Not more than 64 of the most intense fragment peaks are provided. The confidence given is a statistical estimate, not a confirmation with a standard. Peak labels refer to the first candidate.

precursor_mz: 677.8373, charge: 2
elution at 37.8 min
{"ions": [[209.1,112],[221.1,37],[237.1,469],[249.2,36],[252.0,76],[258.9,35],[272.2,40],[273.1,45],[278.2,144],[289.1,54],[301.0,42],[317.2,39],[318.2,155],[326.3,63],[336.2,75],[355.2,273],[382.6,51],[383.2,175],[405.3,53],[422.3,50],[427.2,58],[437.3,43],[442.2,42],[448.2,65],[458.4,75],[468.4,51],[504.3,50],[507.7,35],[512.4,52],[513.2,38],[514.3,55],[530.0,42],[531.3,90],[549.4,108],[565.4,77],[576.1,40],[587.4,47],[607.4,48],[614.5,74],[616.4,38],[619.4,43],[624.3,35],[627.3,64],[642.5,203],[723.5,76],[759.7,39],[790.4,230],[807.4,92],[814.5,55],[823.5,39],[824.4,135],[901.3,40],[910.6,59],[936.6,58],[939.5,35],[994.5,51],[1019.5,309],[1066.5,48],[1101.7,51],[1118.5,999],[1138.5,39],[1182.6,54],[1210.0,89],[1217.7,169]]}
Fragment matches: [(209.1, "a2"), (237.1, "b2"), (272.2, "y3-NH3"), (289.1, "y3"), (318.2, "b3-H2O"), (336.2, "b3"), (422.3, "a4"), (514.3, "y5-NH3"), (531.3, "y5"), (565.4, "b5"), (790.4, "y8"), (807.4, "b8-NH3"), (824.4, "b8"), (1019.5, "y10"), (1066.5, "b10"), (1118.5, "y11"), (1217.7, "y12")]
Interpretation: HVVNDDGSLEAAK
Probability: 0.99
Elemental formula: C56H91N17O22; Calculated monoisotopic mass: 1353.6525 Da; Precursor mass error: +5.6 ppm; Share of listed intensity explained: 51%; Cleavages seen: 6 of 12; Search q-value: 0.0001; Protein's organism: Leishmania donovani; Neutral mass: 1353.660 Da; Residues whose order the peaks leave open: N4-D5, D6-S8, L9-E10, A11-K13

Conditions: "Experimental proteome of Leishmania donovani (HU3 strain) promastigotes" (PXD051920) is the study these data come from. This one is from Leishmania donovani. The sample: strain: HU3; material: promastigote cells; time: mid-logarithmic growth phase; medium: RPMI with 10% fetal bovine serum and hemin. Cleavage enzyme: trypsin. Which instrument? LTQ Orbitrap Velos. MS2 resolution: low (0.5 m/z tolerance).